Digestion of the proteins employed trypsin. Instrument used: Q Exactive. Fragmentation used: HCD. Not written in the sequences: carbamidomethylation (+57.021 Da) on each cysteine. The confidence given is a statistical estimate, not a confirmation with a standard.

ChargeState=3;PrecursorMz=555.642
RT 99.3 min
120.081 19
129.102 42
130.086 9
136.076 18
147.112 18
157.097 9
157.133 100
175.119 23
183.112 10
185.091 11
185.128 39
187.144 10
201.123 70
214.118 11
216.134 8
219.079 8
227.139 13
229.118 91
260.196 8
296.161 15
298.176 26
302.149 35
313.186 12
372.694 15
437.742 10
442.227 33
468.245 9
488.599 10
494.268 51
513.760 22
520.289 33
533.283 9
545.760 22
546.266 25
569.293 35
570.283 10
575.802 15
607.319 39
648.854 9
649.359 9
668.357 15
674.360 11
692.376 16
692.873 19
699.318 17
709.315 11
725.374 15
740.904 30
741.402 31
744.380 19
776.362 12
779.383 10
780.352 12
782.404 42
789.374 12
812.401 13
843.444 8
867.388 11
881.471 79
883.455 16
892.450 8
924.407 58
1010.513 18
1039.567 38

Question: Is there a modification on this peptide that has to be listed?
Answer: Modifications to report: none.

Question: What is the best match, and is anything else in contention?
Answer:
1. ALPSKEPVVHSFTPR | very strong

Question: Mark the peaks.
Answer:
m/z 175.119: y1
m/z 520.289: y4
m/z 607.319: y5
m/z 744.380: y6
m/z 372.694: y6 2+
m/z 843.444: y7
m/z 1039.567: y9
m/z 648.854: y11 2+
m/z 692.376: y12 2+
m/z 740.904: y13 2+
m/z 494.268: y13 3+
m/z 185.128: b2
m/z 575.802: y10-H2O 2+
m/z 157.133: a2
m/z 298.176: int LPS
m/z 313.186: int PSK
m/z 442.227: int PSKE
m/z 120.081: immonium F
m/z 649.359: y11 2+ isotope
m/z 692.873: y12 2+ isotope
m/z 741.402: y13 2+ isotope